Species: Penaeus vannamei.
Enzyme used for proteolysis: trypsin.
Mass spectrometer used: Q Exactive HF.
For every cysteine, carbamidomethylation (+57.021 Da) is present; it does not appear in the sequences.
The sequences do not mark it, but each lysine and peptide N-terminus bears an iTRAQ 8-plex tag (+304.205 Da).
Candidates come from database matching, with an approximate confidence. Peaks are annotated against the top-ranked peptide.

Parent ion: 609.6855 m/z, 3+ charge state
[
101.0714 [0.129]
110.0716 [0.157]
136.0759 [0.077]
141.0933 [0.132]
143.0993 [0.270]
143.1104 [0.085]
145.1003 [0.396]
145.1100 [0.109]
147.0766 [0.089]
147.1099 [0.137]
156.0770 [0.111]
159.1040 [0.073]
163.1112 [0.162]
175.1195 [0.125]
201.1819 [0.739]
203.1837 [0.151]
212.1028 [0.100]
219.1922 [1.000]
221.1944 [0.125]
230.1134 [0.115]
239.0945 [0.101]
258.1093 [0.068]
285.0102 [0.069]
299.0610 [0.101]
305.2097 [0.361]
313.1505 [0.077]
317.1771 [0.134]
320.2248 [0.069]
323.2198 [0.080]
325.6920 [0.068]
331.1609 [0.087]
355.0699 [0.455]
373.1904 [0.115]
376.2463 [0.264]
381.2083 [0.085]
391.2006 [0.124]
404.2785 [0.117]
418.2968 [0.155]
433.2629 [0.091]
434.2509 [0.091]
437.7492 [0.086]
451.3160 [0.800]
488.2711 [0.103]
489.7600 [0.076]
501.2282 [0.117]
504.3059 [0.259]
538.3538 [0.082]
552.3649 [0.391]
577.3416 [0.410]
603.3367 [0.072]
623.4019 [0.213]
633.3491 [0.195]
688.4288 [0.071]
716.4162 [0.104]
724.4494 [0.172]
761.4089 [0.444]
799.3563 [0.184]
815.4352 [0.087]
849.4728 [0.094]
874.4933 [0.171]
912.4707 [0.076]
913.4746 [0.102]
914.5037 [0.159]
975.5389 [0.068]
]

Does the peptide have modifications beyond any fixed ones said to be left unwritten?
No, nothing to report.

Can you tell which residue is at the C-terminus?
Lysine (K)

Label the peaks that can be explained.
mz,ion
101.0714,imm. Q
305.2097,intact tag
313.1505,int. TQT-H2O
331.1609,int. TQT
376.2463,b_1
451.3160,y_1
504.3059,b_2
552.3649,y_2
623.4019,y_3
633.3491,b_3
724.4494,y_4
761.4089,b_4
874.4933,b_5
975.5389,b_6

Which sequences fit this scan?
AQEQLTQTATK [99%]

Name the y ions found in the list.
y1, y2, y3 and y4.

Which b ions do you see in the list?
b1, b2, b3, b4, b5 and b6.

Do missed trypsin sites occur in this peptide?
Zero missed sites.

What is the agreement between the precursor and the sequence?
Theoretical m/z = 609.6859, thus error = -0.7 ppm.